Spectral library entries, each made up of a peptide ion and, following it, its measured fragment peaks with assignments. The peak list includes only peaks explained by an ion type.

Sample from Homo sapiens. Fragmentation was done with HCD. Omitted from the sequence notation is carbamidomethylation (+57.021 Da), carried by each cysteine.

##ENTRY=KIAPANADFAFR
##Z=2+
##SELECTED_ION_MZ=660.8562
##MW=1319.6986
               Mass  relative abundance          annotation
            120.081                   8          immonium F
            141.102                  12      internal AP-CO
            169.097                  12         internal AP
            175.119                  11                  y1
            224.175                  16              b2-H2O
            283.140                   9        internal PAN
            285.228                  15                  a3
            295.212                  11              b3-H2O
            296.193                   6              b3-NH3
            313.223                  15                  b3
            393.221                   6                  y3
            469.205                   9      internal PANAD
            491.261                  17           b10-H2O++
            504.747                  15                y9++
            540.293                  62                  y4
            655.320                  13                  y5
            726.359                  17                  y6
            840.399                  23                  y7
            911.438                  27                  y8
           1008.488                 100                  y9
           1079.525                  61                 y10
           1192.604                  16                 y11
//
Confidence: near certain, 99%

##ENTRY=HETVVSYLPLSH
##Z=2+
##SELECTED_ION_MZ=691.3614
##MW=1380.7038
               Mass  relative abundance          annotation
            110.072                  52          immonium H
            136.076                   5          immonium Y
            138.066                   3              y1-H2O
            156.077                  56                  y1
            183.149                   3      internal LP-CO
            201.122                   3         internal TV
            211.144                   4         internal LP
            225.099                  18              y2-H2O
            239.114                  21                  a2
            243.109                  58                  y2
            249.099                  19              b2-H2O
            267.109                  75                  b2
            280.165                   4    internal PLS-H2O
            298.177                  11        internal PLS
            350.145                   4              b3-H2O
            356.195                   5                  y3
            368.157                  13                  b3
            399.692                   3            b7-H2O++
            435.234                   9              y4-H2O
            439.230                   3                  a4
            449.214                  12              b4-H2O
            453.246                 100                  y4
            465.240                   3                b8++
            467.225                  12                  b4
            513.766                   2                b9++
            635.310                   7              b6-H2O
            653.328                   7                  b6
            682.356                  16        parent-H2O++
            729.391                   8                  y6
            798.382                  15              b7-H2O
            901.484                   6                  a8
            911.461                  14              b8-H2O
            915.494                  14                  y8
            929.473                  39                  b8
           1014.561                   8                  y9
           1097.598                   3             y10-H2O
           1115.613                  26                 y10
           1139.609                  10                 b10
           1208.629                   4             b11-H2O
           1226.647                   7                 b11
           1244.661                   8                 y11
//
Confidence: near certain, 99%

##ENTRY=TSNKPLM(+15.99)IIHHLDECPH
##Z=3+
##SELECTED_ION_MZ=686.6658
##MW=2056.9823
               Mass  relative abundance          annotation
            110.071                  39          immonium H
            156.076                  19                  y1
            161.092                  25                  a2
            189.086                  19                  b2
            235.119                  11              y2-H2O
            243.144                  33         internal NK
            253.129                  54                  y2
            330.177                   9        internal SNK
            358.180                  17 internal PLM(+15.99)
            413.159                   9                  y3
            414.200                  14              b4-NH3
            431.233                   9                  b4
            454.186                  18                y7++
            471.267                  12 internal PLM(+15.99)I
            522.725                  17                y8++
            542.204                   9                  y4
            635.811                   7               y10++
            657.242                  13                  y5
            681.002                  15       parent-NH3+++
            770.324                  17                  y6
            782.390                  42         y13-CH4SO++
            814.389                 100               y13++
            878.451                  10               y14++
            907.377                  25                  y7
           1014.570                  11                  b9
           1044.432                  20                  y8
           1151.646                  11                 b10
//
Confidence: near certain, 99%

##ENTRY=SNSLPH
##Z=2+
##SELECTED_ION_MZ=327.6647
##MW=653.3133
               Mass  relative abundance          annotation
            110.072                  10          immonium H
            156.077                  26                  y1
            173.129                   2      internal SL-CO
            174.088                   6                  a2
            184.073                   2              b2-H2O
            185.056                  15              b2-NH3
            201.125                   1         internal SL
            202.083                  21                  b2
            235.120                  42              y2-H2O
            253.130                 100                  y2
            271.105                   6              b3-H2O
            272.087                   3              b3-NH3
            275.144                   4            y5-H2O++
            275.636                   5            y5-NH3++
            289.115                   2                  b3
            298.177                   1        internal SLP
            318.660                   4        parent-H2O++
            319.153                   5        parent-NH3++
            366.215                   6                  y3
            385.171                   1              b4-NH3
            435.237                   4              y4-H2O
            453.247                  26                  y4
            549.281                   1              y5-H2O
            550.264                  24              y5-NH3
            567.290                   4                  y5
//
Confidence: near certain, 99%